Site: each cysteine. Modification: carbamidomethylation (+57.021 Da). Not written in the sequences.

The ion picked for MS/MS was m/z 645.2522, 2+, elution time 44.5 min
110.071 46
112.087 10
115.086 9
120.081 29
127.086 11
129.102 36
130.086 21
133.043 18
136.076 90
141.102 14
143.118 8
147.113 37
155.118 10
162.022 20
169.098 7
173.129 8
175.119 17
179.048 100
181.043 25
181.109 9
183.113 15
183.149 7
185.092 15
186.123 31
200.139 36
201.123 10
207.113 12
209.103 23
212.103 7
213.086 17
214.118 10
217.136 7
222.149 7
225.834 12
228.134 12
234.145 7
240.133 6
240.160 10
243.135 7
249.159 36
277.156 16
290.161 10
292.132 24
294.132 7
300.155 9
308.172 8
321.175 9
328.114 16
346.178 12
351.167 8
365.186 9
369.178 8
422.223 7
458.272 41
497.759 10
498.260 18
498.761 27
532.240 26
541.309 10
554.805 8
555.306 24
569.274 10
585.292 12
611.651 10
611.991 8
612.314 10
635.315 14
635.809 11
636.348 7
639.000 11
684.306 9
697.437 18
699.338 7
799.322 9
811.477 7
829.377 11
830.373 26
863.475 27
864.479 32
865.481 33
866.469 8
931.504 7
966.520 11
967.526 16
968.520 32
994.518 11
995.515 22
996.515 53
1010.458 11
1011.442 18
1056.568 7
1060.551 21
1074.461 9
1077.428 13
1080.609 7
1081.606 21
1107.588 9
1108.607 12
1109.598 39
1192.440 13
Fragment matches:
120.081  imm. F
129.102  y1-H2O
130.086  y1-NH3
136.076  imm. Y
147.113  y1
185.092  a2
213.086  b2
328.114  b3
365.186  y3
569.274  y5
684.306  y6
799.322  y7
1077.428  y9
1192.440  y10
Peptide call: PDDYDDGFSMK
Estimated probability: 95%
Other candidates: none
Molecular formula: C55H76N12O22S | Calculated mass: 1288.4918 Da | Bond coverage: 8 of 10 | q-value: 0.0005 | Protein: SWI/SNF-related matrix-associated actin-dependent regulator of chromatin subfamily E member 1 (SMARCE1, Q969G3) | Organism: Homo sapiens | Neutral mass: 1288.490 Da | Termini: one end was not made by the enzyme | Residues whose order the peaks leave open: G7-F8, S9-M10

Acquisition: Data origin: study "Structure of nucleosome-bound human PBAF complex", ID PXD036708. The analysed material came from Homo sapiens. Enzyme used for proteolysis: trypsin. How were the spectra acquired? On Q Exactive, using HCD.